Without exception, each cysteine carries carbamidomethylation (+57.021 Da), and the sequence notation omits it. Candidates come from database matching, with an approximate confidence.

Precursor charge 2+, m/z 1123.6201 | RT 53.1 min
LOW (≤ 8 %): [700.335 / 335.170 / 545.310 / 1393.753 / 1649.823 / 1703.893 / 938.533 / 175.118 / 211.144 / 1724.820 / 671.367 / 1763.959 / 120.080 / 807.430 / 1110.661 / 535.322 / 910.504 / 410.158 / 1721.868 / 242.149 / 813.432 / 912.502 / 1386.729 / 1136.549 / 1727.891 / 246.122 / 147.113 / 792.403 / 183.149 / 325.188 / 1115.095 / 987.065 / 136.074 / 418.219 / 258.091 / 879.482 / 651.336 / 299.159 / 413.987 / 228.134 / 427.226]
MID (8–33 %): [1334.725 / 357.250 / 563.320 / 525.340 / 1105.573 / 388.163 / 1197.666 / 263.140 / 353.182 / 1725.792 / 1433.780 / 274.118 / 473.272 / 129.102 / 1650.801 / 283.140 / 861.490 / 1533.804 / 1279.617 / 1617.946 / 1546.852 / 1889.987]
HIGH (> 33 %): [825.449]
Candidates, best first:
- SWNIQALVHSTVGQSLPAPLK: 99%
PTMs: none
Elemental formula: C102H164N28O29
Theoretical neutral mass: 2245.2219 Da
Precursor mass error: +1.7 ppm
Explained intensity: 32%
Species: Mus musculus
Order taken from the database: S1-W2, I4-Q5, T11-L16, P17-A18, P19-L20
Fragment ions: 129.102 (y1-H2O), 147.113 (y1), 246.122 (a2), 274.118 (b2), 357.250 (y3), 388.163 (b3), 525.340 (y5), 700.335 (b6), 813.432 (b7), 912.502 (b8), 987.065 (y19++), 1110.661 (y11), 1115.095 (p-NH3++), 1197.666 (y12), 1334.725 (y13), 1617.946 (y16), 1703.893 (b16-H2O), 1721.868 (b16), 1889.987 (b18)

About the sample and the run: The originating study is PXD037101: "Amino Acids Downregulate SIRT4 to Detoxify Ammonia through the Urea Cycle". Material from Mus musculus was analysed. Experimental condition: material: liver; extract: carbamyl-lysine peptide immunoenrichment. Proteolysis: trypsin. Which instrument and fragmentation? Orbitrap Fusion Lumos and HCD.